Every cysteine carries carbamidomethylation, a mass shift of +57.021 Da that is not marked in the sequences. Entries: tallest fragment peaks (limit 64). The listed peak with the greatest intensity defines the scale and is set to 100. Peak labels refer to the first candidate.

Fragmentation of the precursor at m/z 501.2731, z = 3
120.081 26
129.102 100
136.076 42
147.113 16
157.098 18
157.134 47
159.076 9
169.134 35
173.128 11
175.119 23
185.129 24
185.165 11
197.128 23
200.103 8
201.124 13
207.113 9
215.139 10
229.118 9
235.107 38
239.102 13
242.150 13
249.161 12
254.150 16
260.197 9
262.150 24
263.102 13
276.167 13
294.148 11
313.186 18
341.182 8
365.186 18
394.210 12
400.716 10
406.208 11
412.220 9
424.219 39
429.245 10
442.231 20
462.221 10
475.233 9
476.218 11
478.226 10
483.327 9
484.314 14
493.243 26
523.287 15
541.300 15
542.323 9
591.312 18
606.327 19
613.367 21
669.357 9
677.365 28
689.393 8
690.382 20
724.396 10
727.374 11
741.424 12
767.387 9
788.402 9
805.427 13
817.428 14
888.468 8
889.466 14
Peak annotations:
* 147.113 = y1
* 294.148 = y2
* 365.186 = y3
* 493.243 = y4
* 606.327 = y5
* 677.365 = y6
* 805.427 = y7
* 157.098 = b2
* 254.150 = b3
* 429.245 = y4-CH4SO
* 475.233 = y4-H2O
* 476.218 = y4-NH3
* 613.367 = y6-CH4SO
* 741.424 = y7-CH4SO
* 788.402 = y7-NH3
* 129.102 = a2
* 313.186 = int QAI
* 341.182 = int PVGS
* 442.231 = int PVGST
* 541.300 = int PVGSTV
Proposed peptides: {"GVPVGSTVQAIQAM(ox)K": "very high"}
Matched intensity: 36%
Bond coverage: 9 of 14
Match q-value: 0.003
Precursor neutral mass: 1500.797 Da
Residues the ladder does not order: G1-V2, V4-V8

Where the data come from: Protein cleavage by trypsin. Fragment spectra were generated by HCD and measured on Q Exactive.